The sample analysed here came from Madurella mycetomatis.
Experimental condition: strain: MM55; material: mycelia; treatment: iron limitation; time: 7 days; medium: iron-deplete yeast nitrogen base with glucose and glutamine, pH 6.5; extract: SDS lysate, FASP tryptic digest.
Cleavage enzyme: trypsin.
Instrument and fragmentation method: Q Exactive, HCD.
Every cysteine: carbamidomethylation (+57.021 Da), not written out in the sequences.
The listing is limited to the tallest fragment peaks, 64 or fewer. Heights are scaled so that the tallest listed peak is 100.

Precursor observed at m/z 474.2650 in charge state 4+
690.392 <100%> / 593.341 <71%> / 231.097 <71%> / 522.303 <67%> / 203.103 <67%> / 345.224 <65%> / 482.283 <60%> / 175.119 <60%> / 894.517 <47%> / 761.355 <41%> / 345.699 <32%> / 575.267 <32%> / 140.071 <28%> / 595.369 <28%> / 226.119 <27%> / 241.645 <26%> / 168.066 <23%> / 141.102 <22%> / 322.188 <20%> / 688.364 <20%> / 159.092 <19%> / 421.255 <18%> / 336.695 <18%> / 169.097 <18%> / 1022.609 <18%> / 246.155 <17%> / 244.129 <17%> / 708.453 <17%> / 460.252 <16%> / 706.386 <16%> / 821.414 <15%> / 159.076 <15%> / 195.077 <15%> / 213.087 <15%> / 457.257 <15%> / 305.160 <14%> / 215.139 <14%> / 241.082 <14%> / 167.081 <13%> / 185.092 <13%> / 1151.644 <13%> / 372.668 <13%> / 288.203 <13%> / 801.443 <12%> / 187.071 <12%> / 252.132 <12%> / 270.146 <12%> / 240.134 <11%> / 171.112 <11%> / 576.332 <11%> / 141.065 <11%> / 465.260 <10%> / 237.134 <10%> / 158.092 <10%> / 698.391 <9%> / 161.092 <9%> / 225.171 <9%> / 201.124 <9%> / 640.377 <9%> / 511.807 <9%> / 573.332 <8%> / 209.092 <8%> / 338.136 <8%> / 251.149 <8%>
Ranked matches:
#1 TELGVDKEKGELLHVAR 99%
Modified residues: none; Monoisotopic mass: 1893.0320 Da; Cleavages seen: 11 of 16; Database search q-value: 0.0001; Neutral mass: 1893.031 Da
Peak annotations: y1-NH3+ = 158.092 | y1+ = 175.119 | a2+ = 203.103 | b2-H2O+ = 213.087 | b2+ = 231.097 | y4++ = 241.645 | y2+ = 246.155 | y3+ = 345.224 | int. LHVA = 421.255 | y4-NH3+ = 465.260 | y4+ = 482.283 | y9++ = 511.807 | y10++ = 576.332 | y5+ = 595.369 | y11++ = 640.377 | y6+ = 708.453 | y8+ = 894.517 | y9+ = 1022.609 | y10+ = 1151.644